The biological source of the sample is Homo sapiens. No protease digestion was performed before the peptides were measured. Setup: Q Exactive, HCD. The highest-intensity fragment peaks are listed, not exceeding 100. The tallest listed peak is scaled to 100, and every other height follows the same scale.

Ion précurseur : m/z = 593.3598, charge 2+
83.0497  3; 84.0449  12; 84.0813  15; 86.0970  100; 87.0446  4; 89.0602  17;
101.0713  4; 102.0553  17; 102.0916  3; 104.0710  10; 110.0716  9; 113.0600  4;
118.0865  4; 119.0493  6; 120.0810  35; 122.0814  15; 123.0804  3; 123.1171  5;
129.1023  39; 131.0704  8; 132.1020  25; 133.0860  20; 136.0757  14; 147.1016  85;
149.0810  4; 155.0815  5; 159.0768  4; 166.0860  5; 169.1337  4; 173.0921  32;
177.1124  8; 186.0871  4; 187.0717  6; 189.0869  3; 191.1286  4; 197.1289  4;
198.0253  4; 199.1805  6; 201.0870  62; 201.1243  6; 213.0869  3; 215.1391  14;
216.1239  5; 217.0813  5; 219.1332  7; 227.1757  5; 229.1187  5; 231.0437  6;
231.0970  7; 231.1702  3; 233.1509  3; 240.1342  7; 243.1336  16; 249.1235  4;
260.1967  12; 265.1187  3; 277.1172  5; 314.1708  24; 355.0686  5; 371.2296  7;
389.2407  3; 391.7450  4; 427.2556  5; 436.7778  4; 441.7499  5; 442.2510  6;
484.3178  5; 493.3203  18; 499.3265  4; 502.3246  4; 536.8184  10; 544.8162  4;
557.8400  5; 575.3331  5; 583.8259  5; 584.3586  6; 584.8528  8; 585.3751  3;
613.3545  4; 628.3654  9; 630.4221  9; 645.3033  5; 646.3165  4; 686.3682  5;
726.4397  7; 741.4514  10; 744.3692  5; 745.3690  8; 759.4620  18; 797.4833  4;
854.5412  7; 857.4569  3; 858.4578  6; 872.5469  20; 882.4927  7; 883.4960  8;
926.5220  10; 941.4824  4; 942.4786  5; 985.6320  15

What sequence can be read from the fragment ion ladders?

Precursor m/z = 593.3598, charge = 2+, neutral mass = 1184.705 Da.

In the y series, reading runs from the C-terminus and begins at water plus a proton (19.018):
y1 132.1020: +113.0842 = L/I
y2 260.1967: +128.0947 = K
y3 389.2407: +129.0440 = E
y4 502.3246: +113.0839 = L/I
y5 630.4221: +128.0975 = K
y6 759.4620: +129.0399 = E
y7 872.5469: +113.0849 = L/I
y8 985.6320: +113.0851 = L/I
MH+ exceeds the last y ion by 200.08, corresponding to a gap that may be A + E, or C + P (this step gives no order)

The b series goes from the N-terminus, and its starting value is a proton (1.007):
b2 201.0870: +200.0797 = a gap that may be A + E, or C + P (this step gives no order)
b3 314.1708: +113.0838 = L/I
b4 427.2556: +113.0848 = L/I
b 797.4833: +370.2277 = a gap (residues unknown)
b 926.5220: +129.0387 = E
From: last b ion; to: whole peptide (MH+ - H2O); difference: 241.18 = a gap that may be K + L/I (this step gives no order)

These steps get as far as (200.0797 Da)LLEKLEKL, leaving the gaps open. Read L as L or I.

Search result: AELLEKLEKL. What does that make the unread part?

- AE: calculated 200.080, observed 200.0797
The peptide's calculated mass is 1184.702 Da.

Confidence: 0.99
Annotated peaks:
| m/z | ion |
|---|---|
| 132.1020 | y1 +L |
| 260.1967 | y2 +K |
| 389.2407 | y3 +E |
| 502.3246 | y4 +L |
| 630.4221 | y5 +K |
| 759.4620 | y6 +E |
| 872.5469 | y7 +L |
| 436.7778 | y7(2+) |
| 985.6320 | y8 +L |
| 493.3203 | y8(2+) |
| 557.8400 | y9(2+) +E |
| 201.0870 | b2 +AE |
| 314.1708 | b3 +L |
| 427.2556 | b4 +L |
| 797.4833 | b7 +EKL |
| 926.5220 | b8 +E |
| 371.2296 | y3-18 |
| 484.3178 | y4-18 |
| 741.4514 | y6-18 |
| 854.5412 | y7-18 |
| 173.0921 | a2 |
| 584.3586 | prec-18(2+) |
| 499.3265 | KLEK internal |
| 84.0449 | immonium E-18 |
| 84.0813 | immonium K-17 |
| 86.0970 | immonium L/I |
| 102.0553 | immonium E |